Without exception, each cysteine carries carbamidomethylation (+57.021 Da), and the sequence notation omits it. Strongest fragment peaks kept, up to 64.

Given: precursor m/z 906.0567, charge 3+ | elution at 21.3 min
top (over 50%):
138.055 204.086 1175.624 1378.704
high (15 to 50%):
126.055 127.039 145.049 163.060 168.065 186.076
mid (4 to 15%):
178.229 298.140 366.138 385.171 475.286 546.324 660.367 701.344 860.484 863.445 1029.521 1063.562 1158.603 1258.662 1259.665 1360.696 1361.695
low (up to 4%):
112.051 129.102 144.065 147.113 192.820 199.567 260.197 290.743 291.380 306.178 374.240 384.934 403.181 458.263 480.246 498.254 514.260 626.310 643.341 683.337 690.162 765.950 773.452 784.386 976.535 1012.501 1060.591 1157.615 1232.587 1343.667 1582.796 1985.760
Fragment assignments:
147.113 y1
260.197 y2
374.240 y3
475.286 y4
546.324 y5
660.367 y6
773.452 y7
860.484 y8
1060.591 y10
403.181 b4
701.344 b7
1029.521 b10
129.102 y1-H2O
458.263 y4-NH3
643.341 y6-NH3
298.140 b3-H2O
385.171 b4-H2O
498.254 b5-H2O
683.337 b7-H2O
784.386 b8-H2O
1012.501 b10-NH3
138.055 HexNAc fragment
144.065 HexNAc fragment
168.065 HexNAc-2H2O
186.076 HexNAc-H2O
204.086 HexNAc
366.138 HexHexNAc
1175.624 Y0
1378.704 Y1
Peptide matches:
1. DSLSIN(HexNAc2Hex7)ATNIK (0.90)
Mods: an N-glycan of composition HexNAc2Hex7 on N6; Bonds covered: 9 of 10; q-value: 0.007; Neutral mass: 2715.148 Da; Order taken from the database: S2-L3

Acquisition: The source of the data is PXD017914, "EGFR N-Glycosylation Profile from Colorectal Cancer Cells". This sample is of Homo sapiens origin. Experimental condition: material: EGFR immunoprecipitate from colorectal cancer cells (in-gel digest); extract: EGFR immunoprecipitation, ~170 kDa gel band. Proteins were proteolysed with trypsin. The instrument was Orbitrap Fusion, and the fragmentation method was HCD.